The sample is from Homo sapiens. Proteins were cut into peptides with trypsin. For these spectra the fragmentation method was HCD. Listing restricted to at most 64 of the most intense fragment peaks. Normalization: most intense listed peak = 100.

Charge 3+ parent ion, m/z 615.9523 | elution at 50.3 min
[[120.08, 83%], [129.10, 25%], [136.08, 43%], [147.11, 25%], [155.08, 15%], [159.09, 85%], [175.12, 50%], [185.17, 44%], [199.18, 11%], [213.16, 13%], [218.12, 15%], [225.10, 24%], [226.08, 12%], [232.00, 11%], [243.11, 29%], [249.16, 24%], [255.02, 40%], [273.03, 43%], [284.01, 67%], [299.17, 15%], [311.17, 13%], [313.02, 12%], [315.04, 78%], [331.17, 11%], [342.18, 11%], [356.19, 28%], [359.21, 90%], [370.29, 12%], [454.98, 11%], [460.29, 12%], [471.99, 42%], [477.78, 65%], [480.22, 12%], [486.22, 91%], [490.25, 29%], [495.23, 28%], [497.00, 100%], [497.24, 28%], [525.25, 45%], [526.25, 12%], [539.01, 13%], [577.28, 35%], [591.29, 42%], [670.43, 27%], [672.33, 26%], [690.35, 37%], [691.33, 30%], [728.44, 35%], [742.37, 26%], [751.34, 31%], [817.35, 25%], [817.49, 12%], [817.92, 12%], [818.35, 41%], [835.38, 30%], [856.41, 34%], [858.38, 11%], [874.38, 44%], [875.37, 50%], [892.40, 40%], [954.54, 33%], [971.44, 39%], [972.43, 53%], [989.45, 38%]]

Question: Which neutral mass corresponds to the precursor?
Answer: Result 1844.835 Da; calc: (m/z − 1.00728) × 3.

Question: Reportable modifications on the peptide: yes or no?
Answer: The answer is yes: cyclisation to pyroglutamate on the N-terminus.

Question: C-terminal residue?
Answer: R, that is, arginine.

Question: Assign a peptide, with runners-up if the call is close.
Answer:
1. [-17.0265]-QNLWFANPGGSNSMPSR - 0.99

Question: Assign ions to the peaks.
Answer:
  120.08 F immonium
  155.08 int(PG)
  159.09 W immonium
  175.12 y1
  226.08 b2
  311.17 a3
  342.18 y3-NH3
  359.21 y3
  486.22 y10-H2O²⁺
  490.25 y4
  495.23 y10²⁺
  525.25 b4
  577.28 y5
  818.35 y8-NH3
  835.38 y8
  874.38 y9-H2O
  875.37 y9-NH3
  892.40 y9
  971.44 y10-H2O
  972.43 y10-NH3
  989.45 y10

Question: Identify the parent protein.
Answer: Protein Smaug homolog 1 (SAMD4A, Q9UPU9), residues 639 to 655.